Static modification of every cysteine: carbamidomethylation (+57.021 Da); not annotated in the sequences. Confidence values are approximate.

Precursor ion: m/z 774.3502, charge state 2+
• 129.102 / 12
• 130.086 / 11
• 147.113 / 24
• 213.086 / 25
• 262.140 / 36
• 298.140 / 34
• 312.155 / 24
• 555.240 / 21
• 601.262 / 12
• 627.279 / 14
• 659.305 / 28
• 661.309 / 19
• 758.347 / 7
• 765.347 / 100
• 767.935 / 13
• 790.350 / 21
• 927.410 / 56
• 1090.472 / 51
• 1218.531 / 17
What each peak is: 765.347 (precursor-H2O++) | 927.410 (y9) | 1090.472 (y10) | 262.140 (y2) | 659.305 (y12++) | 213.086 (b2-H2O) | 312.155 (b3-H2O) | 147.113 (y1) | 790.350 (y8) | 661.309 (y7) | 1218.531 (y11) | 601.262 (y11-NH3++) | 129.102 (y1-H2O) | 130.086 (y1-NH3) | 758.347 (b6)
Top hit: ETVQYHEGAEAADK (confident)
Modifications: none
Molecular formula: C65H98N18O26
Monoisotopic mass: 1546.6900 Da
Bond coverage: 8 of 13
From protein: Glutamine--fructose-6-phosphate aminotransferase [isomerizing] (glmS, Q88BX8)
Residues: 234-247
Organism: Pseudomonas putida
Neutral mass: 1546.686 Da
Residues the ladder does not order: E1-T2, G8-A12

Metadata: The sample was taken from Pseudomonas putida KT2440. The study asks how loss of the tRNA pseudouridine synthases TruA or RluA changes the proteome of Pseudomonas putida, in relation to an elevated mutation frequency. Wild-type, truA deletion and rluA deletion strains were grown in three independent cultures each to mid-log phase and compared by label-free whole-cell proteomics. Proteins were cut into peptides with trypsin. The instrument was LTQ Orbitrap XL.